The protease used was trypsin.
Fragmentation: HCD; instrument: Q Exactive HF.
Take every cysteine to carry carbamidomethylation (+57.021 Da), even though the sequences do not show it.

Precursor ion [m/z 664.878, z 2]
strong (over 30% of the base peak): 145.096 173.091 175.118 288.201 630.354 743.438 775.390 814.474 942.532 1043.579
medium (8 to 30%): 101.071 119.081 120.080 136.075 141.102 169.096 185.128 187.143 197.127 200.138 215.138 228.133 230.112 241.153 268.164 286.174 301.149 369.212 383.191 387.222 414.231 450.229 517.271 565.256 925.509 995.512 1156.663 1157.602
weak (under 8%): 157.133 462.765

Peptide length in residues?
Peptide length = 12 residues.

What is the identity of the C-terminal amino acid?
That is arginine (R).

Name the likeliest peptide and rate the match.
TAITQAIINDLR, 99%

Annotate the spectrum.
101.071 imm Q; 145.096 a2; 157.133 internal AI-28; 173.091 b2; 175.118 y1; 185.128 internal AI; 187.143 internal IT-28; 197.127 internal IT-18; 200.138 internal IN-28; 215.138 internal IT; 228.133 internal IN; 230.112 internal TQ; 268.164 b3-18; 286.174 b3; 288.201 y2; 301.149 internal TQA; 369.212 b4-18; 387.222 b4; 414.231 internal AITQ; 462.765 y8-18^2; 517.271 y4; 630.354 y5; 743.438 y6; 814.474 y7; 925.509 y8-17; 942.532 y8; 1043.579 y9; 1156.663 y10

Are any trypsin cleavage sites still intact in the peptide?
It has none.